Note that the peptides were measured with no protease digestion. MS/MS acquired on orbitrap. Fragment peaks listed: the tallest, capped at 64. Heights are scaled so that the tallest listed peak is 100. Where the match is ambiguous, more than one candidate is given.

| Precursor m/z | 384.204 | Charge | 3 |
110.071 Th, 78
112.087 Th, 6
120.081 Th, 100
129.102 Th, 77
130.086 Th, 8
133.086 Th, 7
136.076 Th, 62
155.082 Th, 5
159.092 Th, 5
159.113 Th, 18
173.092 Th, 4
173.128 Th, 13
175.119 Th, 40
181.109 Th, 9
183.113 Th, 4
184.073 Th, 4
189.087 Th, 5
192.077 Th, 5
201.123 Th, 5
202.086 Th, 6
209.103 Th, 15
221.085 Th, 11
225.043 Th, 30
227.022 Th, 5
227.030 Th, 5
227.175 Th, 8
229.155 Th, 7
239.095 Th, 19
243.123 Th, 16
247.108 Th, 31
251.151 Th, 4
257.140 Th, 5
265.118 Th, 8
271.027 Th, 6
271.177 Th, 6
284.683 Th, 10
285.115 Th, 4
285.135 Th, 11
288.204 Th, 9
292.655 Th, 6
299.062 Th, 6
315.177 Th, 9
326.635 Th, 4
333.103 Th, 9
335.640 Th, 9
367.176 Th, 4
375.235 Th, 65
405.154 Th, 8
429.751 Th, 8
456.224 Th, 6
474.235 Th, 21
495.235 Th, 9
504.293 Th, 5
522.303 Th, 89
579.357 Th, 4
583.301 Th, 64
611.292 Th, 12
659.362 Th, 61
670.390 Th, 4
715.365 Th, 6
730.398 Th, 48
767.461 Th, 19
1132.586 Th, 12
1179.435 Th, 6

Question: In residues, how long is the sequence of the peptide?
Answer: Residue count: 9.

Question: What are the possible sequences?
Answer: EYKAHFSLR [99%]

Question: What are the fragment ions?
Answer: F immonium = 120.081, y4 = 522.303, H immonium = 110.071, y3 = 375.235, Y immonium = 136.076, y5 = 659.362, y6 = 730.398, y1 = 175.119, b4-H2O = 474.235, int AH = 209.103, int SL-CO = 173.128, b5-H2O = 611.292, int HF = 285.135, int AH-CO = 181.109, y2 = 288.204, y7^2 = 429.751, a2 = 265.118, R-NH3 immonium = 112.087, y2-NH3 = 271.177, int SL = 201.123, int HF-CO = 257.140, y4-H2O = 504.293, int SL-H2O = 183.113

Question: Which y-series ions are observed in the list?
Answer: y1, y2, y3, y4, y5, y6 and y7.

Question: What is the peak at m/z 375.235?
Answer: At m/z 375.235: y3, corresponding to the last 3 residues (SLR), charge 1+.

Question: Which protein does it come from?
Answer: Procollagen galactosyltransferase 1 (COLGALT1, Q8NBJ5), residues 536 to 544.